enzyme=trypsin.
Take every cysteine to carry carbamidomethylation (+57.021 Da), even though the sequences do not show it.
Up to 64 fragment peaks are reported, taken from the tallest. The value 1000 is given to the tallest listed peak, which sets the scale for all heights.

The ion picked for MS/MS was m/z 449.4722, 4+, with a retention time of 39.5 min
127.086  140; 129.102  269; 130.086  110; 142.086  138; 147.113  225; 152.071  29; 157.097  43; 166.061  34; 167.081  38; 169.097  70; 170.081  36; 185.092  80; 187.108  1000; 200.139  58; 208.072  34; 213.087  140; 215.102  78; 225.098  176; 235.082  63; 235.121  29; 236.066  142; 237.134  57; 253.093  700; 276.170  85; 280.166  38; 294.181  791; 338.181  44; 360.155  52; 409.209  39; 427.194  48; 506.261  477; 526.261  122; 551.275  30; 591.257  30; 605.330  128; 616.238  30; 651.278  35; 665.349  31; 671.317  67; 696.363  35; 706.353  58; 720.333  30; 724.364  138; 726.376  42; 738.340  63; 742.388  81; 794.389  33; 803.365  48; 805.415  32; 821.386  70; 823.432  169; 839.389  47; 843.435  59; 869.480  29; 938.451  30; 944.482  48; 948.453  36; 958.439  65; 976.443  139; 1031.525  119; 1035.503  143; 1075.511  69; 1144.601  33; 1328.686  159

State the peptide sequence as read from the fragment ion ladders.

Taking the precursor at m/z 449.4722 with its charge of 4+, we get a neutral mass of 1793.860 Da.

y series, C-terminal residue first, counted from water plus a proton (19.018):
y1 147.113: +128.095 = K
y2 294.181: +147.068 = F
y3 409.209: +115.028 = D
y4 506.261: +97.052 = P
y5 605.330: +99.069 = V
y6 742.388: +137.058 = H
y7 843.435: +101.047 = T
y8 944.482: +101.047 = T
y9 1031.525: +87.043 = S
y10 1144.601: +113.076 = L/I
y12 1328.686: +184.085 = possibly P + S (order not shown)
Step from the final y ion to the whole peptide (MH+): 466.18 = an unassigned stretch

The b ions, taken from the N-terminus, build up from a proton (1.007):
b2 215.102: +214.095 = possibly D + V (order not shown)
b ion 651.278: +436.176 = an unassigned stretch

Across the two ladders, b 215.102 to the complement of y 1328.686: 252.09 = possibly D + H (order not shown)

That gives <214.095><252.09><184.085>LSTTHVPDFK; these steps do not settle the rest. Each L may be isoleucine.

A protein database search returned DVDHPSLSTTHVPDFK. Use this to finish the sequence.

214.095 = DV (calculated 214.095)
252.09 = DH (calculated 252.086)
184.085 = PS (calculated 184.085)
The whole peptide comes to 1793.858 Da, against 1793.860 measured.

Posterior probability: 99%
Peak identities:
- 187.108: a2
- 294.181: y2
- 253.093: int(DH)
- 506.261: y4
- 129.102: y1-H2O
- 147.113: y1
- 225.098: int(DH-CO)
- 1328.686: y12
- 213.087: int(PD)
- 605.330: y5
- 1031.525: y9
- 130.086: y1-NH3
- 276.170: y2-H2O
- 742.388: y6
- 185.092: int(PS)
- 215.102: b2
- 843.435: y7
- 237.134: int(HV)
- 360.155: int(PDF)
- 944.482: y8
- 427.194: int(STTH)
- 338.181: int(THV)
- 157.097: int(PS-CO)
- 409.209: y3
- 167.081: int(PS-H2O)
- 651.278: b6
- 1144.601: y10
- 235.121: int(HP)